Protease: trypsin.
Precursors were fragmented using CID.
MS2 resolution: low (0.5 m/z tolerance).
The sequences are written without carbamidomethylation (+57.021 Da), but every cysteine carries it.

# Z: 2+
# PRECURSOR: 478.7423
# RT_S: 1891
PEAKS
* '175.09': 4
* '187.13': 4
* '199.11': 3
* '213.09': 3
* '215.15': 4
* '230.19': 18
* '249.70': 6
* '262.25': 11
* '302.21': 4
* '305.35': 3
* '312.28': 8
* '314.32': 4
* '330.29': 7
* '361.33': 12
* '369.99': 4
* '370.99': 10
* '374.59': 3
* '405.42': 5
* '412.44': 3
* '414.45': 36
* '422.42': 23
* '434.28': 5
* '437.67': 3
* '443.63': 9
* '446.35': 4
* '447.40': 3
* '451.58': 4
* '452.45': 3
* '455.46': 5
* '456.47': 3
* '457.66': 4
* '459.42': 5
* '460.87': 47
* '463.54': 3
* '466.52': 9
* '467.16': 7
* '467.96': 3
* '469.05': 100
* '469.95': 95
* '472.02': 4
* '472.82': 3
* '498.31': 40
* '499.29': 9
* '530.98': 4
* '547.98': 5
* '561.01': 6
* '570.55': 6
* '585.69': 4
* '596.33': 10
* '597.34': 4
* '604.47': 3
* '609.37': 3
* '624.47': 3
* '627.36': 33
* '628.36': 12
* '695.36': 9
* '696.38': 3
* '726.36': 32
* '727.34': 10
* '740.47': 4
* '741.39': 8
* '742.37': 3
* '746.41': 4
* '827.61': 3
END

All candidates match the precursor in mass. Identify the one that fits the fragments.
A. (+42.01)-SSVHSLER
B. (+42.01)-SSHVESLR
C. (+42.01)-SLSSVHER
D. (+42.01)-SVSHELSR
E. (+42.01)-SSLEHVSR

E, which is (+42.01)-SSLEHVSR. The matched b and y ions number 5 for A, 6 for B, 6 for C, 5 for D and 15 for E.

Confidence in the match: 99%
Peaks accounted for: 175.09 -> y1; 262.25 -> y2; 361.33 -> y3; 498.31 -> y4; 627.36 -> y5; 740.47 -> y6; 370.99 -> y6(2+); 414.45 -> y7(2+); 330.29 -> b3; 596.33 -> b5; 695.36 -> b6; 609.37 -> y5-H2O; 199.11 -> b2-H2O; 312.28 -> b3-H2O; 302.21 -> a3; 499.29 -> y4 M+1; 597.34 -> b5 M+1; 628.36 -> y5 M+1; 696.38 -> b6 M+1